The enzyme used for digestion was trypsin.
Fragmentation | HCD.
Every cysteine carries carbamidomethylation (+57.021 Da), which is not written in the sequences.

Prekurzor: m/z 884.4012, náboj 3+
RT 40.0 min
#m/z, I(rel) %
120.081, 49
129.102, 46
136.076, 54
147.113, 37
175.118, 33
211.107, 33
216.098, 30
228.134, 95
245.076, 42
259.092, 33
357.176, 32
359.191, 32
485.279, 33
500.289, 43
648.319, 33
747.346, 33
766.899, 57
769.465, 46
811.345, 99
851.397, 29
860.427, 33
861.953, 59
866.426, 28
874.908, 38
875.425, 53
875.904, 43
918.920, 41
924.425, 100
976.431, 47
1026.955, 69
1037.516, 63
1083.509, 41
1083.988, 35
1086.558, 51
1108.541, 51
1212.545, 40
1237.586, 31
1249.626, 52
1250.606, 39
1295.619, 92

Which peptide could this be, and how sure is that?
* VQEELTDEDDDLYSDDLRPGQAK: 0.99

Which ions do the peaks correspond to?
y1-H2O (129.102); immonium Y (136.076); y1 (147.113); b2-NH3 (211.107); b2 (228.134); b3 (357.176); y5 (500.289); y7 (769.465); y16++ (918.920); y17++ (976.431); y18++ (1026.955); y19++ (1083.509); y10 (1086.558); y21++ (1212.545); y11 (1249.626)

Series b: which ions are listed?
b2 and b3.

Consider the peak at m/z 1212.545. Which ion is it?
m/z 1212.545 represents y21++, namely the last 21 residues (EELTDEDDDLYSDDLRPGQAK), charge 2+.

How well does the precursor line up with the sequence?
The error is -2.4 ppm, given a calculated m/z of 884.4033.

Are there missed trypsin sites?
Missed cleavages: none.